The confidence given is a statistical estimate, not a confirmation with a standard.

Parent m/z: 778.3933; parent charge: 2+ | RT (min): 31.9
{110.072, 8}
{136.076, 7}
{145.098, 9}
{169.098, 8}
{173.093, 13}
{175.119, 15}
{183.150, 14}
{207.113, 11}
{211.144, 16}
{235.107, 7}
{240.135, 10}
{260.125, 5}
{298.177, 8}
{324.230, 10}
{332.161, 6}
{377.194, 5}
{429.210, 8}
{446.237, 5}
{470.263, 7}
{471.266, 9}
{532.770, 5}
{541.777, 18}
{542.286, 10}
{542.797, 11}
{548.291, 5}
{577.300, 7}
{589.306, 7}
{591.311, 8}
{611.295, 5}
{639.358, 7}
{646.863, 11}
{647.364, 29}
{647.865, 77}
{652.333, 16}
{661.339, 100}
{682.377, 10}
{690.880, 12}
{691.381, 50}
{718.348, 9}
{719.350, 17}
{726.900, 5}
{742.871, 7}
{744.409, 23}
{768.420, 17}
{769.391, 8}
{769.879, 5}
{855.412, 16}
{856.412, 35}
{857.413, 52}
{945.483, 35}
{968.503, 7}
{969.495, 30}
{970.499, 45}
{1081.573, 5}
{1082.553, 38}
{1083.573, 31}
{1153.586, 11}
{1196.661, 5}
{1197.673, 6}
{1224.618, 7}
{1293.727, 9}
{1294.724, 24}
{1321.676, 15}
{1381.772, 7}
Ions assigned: y(1)+ (175.119); y(4)+ (548.291); y(5)+ (647.364); y(6)+ (744.409); y(8)+ (945.483); y(9)+ (1082.553); y(9)++ (541.777); y(10)+ (1153.586); y(10)++ (577.300); y(11)+ (1224.618); y(12)+ (1321.676); y(12)++ (661.339); y(13)++ (742.871); b(2)+ (235.107); b(3)+ (332.161); b(6)+ (611.295); y(9)-H2O++ (532.770); y(12)-H2O++ (652.333); a(2)+ (207.113); parent-H2O++ (769.391); parent-NH3++ (769.879); PAA internal (240.135); PAAH internal (377.194); immonium H (110.072); immonium Y (136.076)
Likeliest peptide: AYPAAHSNPVLMER
Confidence in the match: 0.99
Modifications: none
Molecular formula: C68H106N20O20S
Calculated mass: 1554.7613 Da
Bond coverage: 10 of 13
Source protein: Mediator of RNA polymerase II transcription subunit 12-like protein (MED12L, Q86YW9)
Residues: 1971-1984
Measured neutral mass: 1554.772 Da

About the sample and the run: The sample was taken from Homo sapiens. The enzyme used for digestion was trypsin. Note that fragmentation was by HCD.